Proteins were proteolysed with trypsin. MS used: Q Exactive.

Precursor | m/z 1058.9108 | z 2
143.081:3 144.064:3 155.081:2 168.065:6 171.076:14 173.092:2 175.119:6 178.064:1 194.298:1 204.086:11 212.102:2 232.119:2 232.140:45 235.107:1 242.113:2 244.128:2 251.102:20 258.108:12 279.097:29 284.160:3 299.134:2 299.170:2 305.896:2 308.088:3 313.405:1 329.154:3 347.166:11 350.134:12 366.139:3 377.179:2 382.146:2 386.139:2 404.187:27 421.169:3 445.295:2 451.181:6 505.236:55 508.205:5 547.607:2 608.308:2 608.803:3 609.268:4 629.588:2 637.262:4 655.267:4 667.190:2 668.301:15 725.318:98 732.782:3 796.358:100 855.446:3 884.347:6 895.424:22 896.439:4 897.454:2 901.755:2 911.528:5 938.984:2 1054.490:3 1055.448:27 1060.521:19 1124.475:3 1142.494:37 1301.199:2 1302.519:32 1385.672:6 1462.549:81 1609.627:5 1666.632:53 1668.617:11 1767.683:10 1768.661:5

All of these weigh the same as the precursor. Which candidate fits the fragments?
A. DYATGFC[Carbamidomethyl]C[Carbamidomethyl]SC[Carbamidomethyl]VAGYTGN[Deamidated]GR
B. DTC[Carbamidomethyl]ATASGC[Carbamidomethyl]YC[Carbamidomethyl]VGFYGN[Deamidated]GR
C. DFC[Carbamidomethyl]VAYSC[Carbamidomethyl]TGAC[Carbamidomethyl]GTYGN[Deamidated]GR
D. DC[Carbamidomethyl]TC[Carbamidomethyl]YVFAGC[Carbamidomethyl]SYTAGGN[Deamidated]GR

Candidate A: DYATGFC[Carbamidomethyl]C[Carbamidomethyl]SC[Carbamidomethyl]VAGYTGN[Deamidated]GR.

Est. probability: 99%
Fragment annotation: 175.119 y1, 232.140 y2, 347.166 y3, 404.187 y4, 505.236 y5, 668.301 y6, 725.318 y7, 796.358 y8, 895.424 y9, 1055.448 y10, 1142.494 y11, 1302.519 y12, 1462.549 y13, 1609.627 y14, 1666.632 y15, 1767.683 y16, 884.347 y16²⁺, 279.097 b2, 350.134 b3, 451.181 b4, 508.205 b5, 655.267 b6, 329.154 y3-H2O, 1124.475 y11-H2O, 637.262 b6-H2O, 251.102 a2, 155.081 internal AT-H2O, 173.092 internal AT, 235.107 internal YA, 377.179 internal ATGF